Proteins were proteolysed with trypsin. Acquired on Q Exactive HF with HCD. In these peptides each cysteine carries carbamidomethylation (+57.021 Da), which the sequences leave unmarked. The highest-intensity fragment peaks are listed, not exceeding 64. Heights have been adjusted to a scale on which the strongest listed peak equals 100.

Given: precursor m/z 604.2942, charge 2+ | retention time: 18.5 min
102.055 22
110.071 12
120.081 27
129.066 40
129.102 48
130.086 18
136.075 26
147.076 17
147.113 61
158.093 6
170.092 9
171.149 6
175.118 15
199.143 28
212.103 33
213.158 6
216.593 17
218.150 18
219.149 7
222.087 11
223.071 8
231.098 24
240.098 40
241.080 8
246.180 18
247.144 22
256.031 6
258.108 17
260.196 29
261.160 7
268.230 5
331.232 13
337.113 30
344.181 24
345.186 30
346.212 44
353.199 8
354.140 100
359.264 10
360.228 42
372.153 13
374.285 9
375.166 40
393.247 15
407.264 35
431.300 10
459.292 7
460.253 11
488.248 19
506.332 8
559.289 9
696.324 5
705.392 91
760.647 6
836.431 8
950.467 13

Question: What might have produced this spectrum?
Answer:
1. EQNMPNYLAK | 99%

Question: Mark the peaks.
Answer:
| m/z | ion |
|---|---|
| 102.055 | a1 |
| 129.102 | y1-H2O |
| 130.086 | y1-NH3 |
| 136.075 | imm(Y) |
| 147.113 | y1 |
| 218.150 | y2 |
| 240.098 | b2-H2O |
| 241.080 | b2-NH3 |
| 258.108 | b2 |
| 331.232 | y3 |
| 353.199 | y6 2+ |
| 354.140 | b3-H2O |
| 372.153 | b3 |
| 375.166 | PNY internal |
| 488.248 | PNYL internal |
| 559.289 | PNYLA internal |
| 705.392 | y6 |
| 836.431 | y7 |
| 950.467 | y8 |

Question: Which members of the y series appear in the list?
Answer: y1, y2, y3, y6, y7 and y8.

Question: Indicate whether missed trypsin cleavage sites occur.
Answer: No site was missed.